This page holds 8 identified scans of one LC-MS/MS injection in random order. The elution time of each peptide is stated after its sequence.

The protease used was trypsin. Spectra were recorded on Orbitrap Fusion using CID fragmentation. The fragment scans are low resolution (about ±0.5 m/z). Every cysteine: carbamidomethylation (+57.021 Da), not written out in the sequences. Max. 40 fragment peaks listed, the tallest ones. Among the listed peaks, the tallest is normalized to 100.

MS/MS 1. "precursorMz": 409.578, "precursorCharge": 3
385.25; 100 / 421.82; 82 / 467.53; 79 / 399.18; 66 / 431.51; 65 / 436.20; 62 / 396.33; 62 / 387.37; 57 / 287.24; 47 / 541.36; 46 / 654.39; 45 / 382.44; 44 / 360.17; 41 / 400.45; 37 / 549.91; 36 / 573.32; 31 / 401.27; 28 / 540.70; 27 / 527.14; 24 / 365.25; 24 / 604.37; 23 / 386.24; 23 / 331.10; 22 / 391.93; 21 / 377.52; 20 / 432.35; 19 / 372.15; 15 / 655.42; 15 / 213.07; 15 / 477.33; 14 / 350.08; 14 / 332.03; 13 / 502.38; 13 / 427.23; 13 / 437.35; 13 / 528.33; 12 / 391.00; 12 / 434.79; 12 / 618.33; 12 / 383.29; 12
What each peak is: 365.25 -> y3 +AFK; 436.20 -> y4 +A; 573.32 -> y5 +H; 287.24 -> y5++; 421.82 -> y8++ +VGL; 385.25 -> b3 +LRD; 541.36 -> b5 +VG; 654.39 -> b6 +L; 396.33 -> b7++ +H; 467.53 -> b9++ +AA; 372.15 -> y7++ or y10+++; 386.24 -> b3 isotope; 437.35 -> y4 isotope; 655.42 -> b6 isotope
Putative peptide: LRDVGLHAAFK - 99%
RT: 33.6 min

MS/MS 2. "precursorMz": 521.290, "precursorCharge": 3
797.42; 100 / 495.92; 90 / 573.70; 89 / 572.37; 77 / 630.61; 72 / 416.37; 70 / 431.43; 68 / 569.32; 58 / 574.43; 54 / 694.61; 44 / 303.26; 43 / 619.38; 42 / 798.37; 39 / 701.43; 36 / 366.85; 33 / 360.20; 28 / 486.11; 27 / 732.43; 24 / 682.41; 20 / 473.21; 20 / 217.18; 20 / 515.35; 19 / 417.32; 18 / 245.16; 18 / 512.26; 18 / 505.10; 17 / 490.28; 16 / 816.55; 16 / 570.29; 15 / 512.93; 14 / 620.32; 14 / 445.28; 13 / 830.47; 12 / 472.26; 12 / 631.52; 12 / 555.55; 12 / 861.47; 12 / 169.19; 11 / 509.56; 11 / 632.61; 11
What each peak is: 303.26 -> y2 +QR; 416.37 -> y3 +L; 515.35 -> y4 +V; 572.37 -> y5 +G; 701.43 -> y6 +E; 830.47 -> y7 +E; 490.28 -> b5; 619.38 -> b6 +E; 732.43 -> b7 +L; 366.85 -> b7++; 861.47 -> b8 +E; 431.43 -> b8++; 495.92 -> b9++ +E; 573.70 -> b11++ +GV; 630.61 -> b12++ +L; 694.61 -> b13++ +Q; 472.26 -> y8++ or b5-H2O; 417.32 -> y3 isotope; 620.32 -> b6 isotope
Putative peptide: HVPGVELEEGVLQR - 99%
RT: 49.8 min

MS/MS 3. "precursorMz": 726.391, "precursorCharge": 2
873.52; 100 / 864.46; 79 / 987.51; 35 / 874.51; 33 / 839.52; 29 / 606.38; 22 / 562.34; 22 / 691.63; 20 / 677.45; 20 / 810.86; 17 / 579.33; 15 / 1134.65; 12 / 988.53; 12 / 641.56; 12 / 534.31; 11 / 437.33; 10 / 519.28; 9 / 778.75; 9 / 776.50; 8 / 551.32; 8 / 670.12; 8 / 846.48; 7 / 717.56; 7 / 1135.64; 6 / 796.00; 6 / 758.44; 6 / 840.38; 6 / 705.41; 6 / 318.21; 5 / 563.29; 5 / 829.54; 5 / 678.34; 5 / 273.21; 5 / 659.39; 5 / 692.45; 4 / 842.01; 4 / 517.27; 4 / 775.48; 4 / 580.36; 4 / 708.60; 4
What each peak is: 519.28 -> y5; 606.38 -> y6 +S; 677.45 -> y7 +A; 776.50 -> y8 +V; 873.52 -> y9 +P; 987.51 -> y10 +N; 1134.65 -> y11 +F; 641.56 -> y12++ +F; 670.12 -> y13++ +G; 318.21 -> b3 +IGF; 579.33 -> b5 +FN; 775.48 -> b7 +PV; 846.48 -> b8 +A; 562.34 -> b5-NH3; 829.54 -> b8-NH3; 551.32 -> a5; 437.33 -> a4 or y9++; 717.56 -> precursor-H2O++; 563.29 -> b5-NH3 isotope; 580.36 -> b5 isotope; 678.34 -> y7 isotope; 874.51 -> y9 isotope; 988.53 -> y10 isotope; 1135.64 -> y11 isotope
Putative peptide: IGFFNPVASGSEVK - 99%
RT: 61.3 min

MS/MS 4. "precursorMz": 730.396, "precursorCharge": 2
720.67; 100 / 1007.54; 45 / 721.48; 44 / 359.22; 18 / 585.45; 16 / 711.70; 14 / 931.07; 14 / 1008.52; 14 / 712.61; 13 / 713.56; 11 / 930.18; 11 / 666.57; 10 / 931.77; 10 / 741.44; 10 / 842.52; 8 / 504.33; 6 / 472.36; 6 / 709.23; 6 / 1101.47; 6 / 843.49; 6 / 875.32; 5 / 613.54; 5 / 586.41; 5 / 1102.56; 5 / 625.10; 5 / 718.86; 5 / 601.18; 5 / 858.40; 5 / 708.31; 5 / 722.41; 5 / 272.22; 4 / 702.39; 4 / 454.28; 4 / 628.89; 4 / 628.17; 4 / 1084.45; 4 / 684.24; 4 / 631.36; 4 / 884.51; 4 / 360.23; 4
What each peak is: 272.22 -> y2 +PR; 359.22 -> y3 +S; 472.36 -> y4 +L; 585.45 -> y5 +L; 741.44 -> y7 +GV; 842.52 -> y8 +T; 875.32 -> b10; 1101.47 -> b12 +LL; 454.28 -> y4-H2O; 666.57 -> y6-H2O; 601.18 -> b7-NH3; 702.39 -> b8-NH3; 858.40 -> b10-NH3; 1084.45 -> b12-NH3; 360.23 -> y3 isotope; 586.41 -> y5 isotope; 843.49 -> y8 isotope
Putative peptide: GFGGNNATGVLLSPR - 99%
RT: 53.9 min

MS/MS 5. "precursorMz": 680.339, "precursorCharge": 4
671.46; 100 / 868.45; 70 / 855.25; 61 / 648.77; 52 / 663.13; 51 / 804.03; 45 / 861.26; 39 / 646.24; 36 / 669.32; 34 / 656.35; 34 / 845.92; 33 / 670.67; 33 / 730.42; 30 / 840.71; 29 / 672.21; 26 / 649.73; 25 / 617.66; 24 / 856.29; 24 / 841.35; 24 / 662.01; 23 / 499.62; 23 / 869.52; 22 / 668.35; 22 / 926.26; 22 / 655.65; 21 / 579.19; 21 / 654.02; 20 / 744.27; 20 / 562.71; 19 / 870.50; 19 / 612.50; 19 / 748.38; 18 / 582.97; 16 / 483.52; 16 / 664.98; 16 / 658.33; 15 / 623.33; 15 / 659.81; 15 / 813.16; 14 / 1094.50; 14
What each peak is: 730.42 -> y7; 656.35 -> y12++; 748.38 -> y14++ +IA; 813.16 -> y15++ +E; 868.45 -> b8; 483.52 -> b9++ +P; 1094.50 -> b10 +E; 612.50 -> b11++ +E; 669.32 -> b12++ +I; 855.25 -> b24+++; 659.81 -> b12-H2O++; 926.26 -> y17++ or b17++; 869.52 -> b8 isotope
Putative peptide: VVNVRDANPEEIAHGHIHGEGGHHH - 99%
RT: 29.9 min

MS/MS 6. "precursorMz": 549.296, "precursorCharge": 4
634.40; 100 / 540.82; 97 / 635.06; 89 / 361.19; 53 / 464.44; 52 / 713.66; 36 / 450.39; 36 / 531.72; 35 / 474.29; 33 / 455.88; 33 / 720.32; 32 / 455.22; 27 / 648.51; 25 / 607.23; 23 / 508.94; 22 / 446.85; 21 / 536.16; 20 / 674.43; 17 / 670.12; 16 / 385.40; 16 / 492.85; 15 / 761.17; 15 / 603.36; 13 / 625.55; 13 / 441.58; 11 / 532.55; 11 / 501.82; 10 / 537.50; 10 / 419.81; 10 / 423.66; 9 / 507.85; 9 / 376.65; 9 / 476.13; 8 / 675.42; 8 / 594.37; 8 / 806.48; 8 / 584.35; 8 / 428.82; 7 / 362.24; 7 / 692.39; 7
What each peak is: 474.29 -> y4; 603.36 -> y5 +E; 674.43 -> y6 +A; 450.39 -> y8++ +PQ; 634.40 -> y11++ +PRD; 670.12 -> y12++ +A; 713.66 -> y13++ +S; 476.13 -> y13+++; 455.22 -> b4; 584.35 -> b5 +E; 428.82 -> b8++ +GQS; 464.44 -> b9++ +A; 648.51 -> b12++ +PRD; 761.17 -> b14++ +PQ; 507.85 -> y9++ or b14+++; 675.42 -> y6 isotope
Putative peptide: LRNAEGQSAPRDPQAESVIR - 99%
RT: 30.5 min

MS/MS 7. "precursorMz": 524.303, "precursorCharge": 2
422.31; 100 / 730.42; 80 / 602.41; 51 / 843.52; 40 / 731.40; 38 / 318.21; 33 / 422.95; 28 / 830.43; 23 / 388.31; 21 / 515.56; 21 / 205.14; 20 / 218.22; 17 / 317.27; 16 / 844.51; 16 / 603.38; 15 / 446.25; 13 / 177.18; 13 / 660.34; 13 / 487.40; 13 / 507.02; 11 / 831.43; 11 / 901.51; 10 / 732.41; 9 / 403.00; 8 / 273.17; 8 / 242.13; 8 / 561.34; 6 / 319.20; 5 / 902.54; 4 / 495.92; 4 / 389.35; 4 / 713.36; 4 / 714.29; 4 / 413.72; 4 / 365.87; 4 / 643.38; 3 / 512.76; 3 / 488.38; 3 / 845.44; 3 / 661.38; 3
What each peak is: 218.22 -> y2 +AK; 317.27 -> y3 +V; 388.31 -> y4 +A; 487.40 -> y5 +V; 602.41 -> y6 +D; 730.42 -> y7 +Q; 365.87 -> y7++; 843.52 -> y8 +L; 422.31 -> y8++; 495.92 -> y9++ +F; 205.14 -> b2 +GF; 318.21 -> b3 +L; 446.25 -> b4 +Q; 561.34 -> b5 +D; 660.34 -> b6 +V; 830.43 -> b8 +AV; 901.51 -> b9 +A; 643.38 -> b6-NH3; 177.18 -> a2; 515.56 -> precursor-H2O++; 389.35 -> y4 isotope; 488.38 -> y5 isotope; 603.38 -> y6 isotope; 661.38 -> b6 isotope; 831.43 -> b8 isotope; 844.51 -> y8 isotope; 902.54 -> b9 isotope
Putative peptide: GFLQDVAVAK - 99%
RT: 54.5 min

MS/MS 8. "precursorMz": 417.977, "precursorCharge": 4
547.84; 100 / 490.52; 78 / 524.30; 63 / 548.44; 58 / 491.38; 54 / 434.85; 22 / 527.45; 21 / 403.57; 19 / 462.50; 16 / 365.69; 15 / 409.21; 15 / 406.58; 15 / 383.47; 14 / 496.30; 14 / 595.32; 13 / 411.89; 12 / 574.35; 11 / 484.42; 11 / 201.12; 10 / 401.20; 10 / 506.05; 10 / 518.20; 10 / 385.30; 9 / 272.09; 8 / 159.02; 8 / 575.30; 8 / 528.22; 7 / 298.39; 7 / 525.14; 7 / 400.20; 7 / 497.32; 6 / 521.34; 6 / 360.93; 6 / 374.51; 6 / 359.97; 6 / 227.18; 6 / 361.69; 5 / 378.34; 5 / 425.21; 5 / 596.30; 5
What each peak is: 425.21 -> y3 +LHR; 496.30 -> y4 +A; 595.32 -> y5 +V; 298.39 -> y5++; 383.47 -> y7++ +GI; 411.89 -> y8++ +G; 462.50 -> y9++ +T; 490.52 -> y13+++; 524.30 -> y14+++ +T; 201.12 -> b2 +VT; 497.32 -> y4 isotope; 596.30 -> y5 isotope
Putative peptide: VTYHNMTGGIVALHR - 85% or VTFHNM(+15.99)TGGIVALHR - 10%
More than one sequence is compatible with the scan.
RT: 39.9 min